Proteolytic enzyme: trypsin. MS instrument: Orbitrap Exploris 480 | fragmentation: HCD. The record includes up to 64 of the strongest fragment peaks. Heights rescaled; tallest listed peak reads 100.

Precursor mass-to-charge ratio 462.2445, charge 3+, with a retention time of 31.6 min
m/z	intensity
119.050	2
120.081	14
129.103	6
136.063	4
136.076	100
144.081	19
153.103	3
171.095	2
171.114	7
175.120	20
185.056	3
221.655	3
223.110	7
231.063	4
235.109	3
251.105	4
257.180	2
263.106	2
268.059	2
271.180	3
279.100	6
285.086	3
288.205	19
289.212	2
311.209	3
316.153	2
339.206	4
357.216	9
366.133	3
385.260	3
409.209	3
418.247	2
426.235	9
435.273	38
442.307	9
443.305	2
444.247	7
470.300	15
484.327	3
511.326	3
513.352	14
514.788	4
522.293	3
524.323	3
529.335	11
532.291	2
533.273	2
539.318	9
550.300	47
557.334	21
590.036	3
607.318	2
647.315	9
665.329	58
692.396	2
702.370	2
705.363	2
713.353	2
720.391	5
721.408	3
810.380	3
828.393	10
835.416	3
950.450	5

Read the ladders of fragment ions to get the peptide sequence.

The neutral mass of the precursor (m/z 462.2445, 3+) is 1383.712 Da.

Here is the y series, read from the C-terminus and starting from water plus a proton (19.018):
y1 175.120: +156.102 = R
y2 288.205: +113.085 = L/I
y3 435.273: +147.068 = F
y4 550.300: +115.027 = D
y5 665.329: +115.029 = D
y6 828.393: +163.064 = Y
The gap from the last y ion to the whole peptide (MH+) is 556.33, which corresponds to a gap that this step does not resolve

b ladder, read from the N-terminal end, beginning with a proton (1.007):
b? 357.216: +356.209 = a gap that this step does not resolve
b? 470.300: +113.084 = L/I
b? 557.334: +87.034 = S
b? 720.391: +163.057 = Y
b? 835.416: +115.025 = D
b? 950.450: +115.034 = D
How far from the last b ion to MH+ minus water? 416.26 = a gap that this step does not resolve

Sequence with mass gaps: <356.209>LSYDDFLR. L is written for L/I.

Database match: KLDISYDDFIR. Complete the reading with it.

356.209: KLD, 356.206 by calculation
Peptide mass: 1383.703 Da (calculated).

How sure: 99%
Fragment assignments:
175.120	y1
288.205	y2
435.273	y3
550.300	y4
665.329	y5
828.393	y6
357.216	b3
470.300	b4
557.334	b5
720.391	b6
835.416	b7
950.450	b8
271.180	y2-NH3
418.247	y3-NH3
532.291	y4-H2O
533.273	y4-NH3
647.315	y5-H2O
810.380	y6-H2O
339.206	b3-H2O
539.318	b5-H2O
409.209	b7-H2O 2+
442.307	a4
529.335	a5
692.396	a6
223.110	int SY-CO
231.063	int DD
235.109	int DF-CO
251.105	int SY
263.106	int DF
279.100	int YD
316.153	int DIS
366.133	int SYD
120.081	imm. F
136.076	imm. Y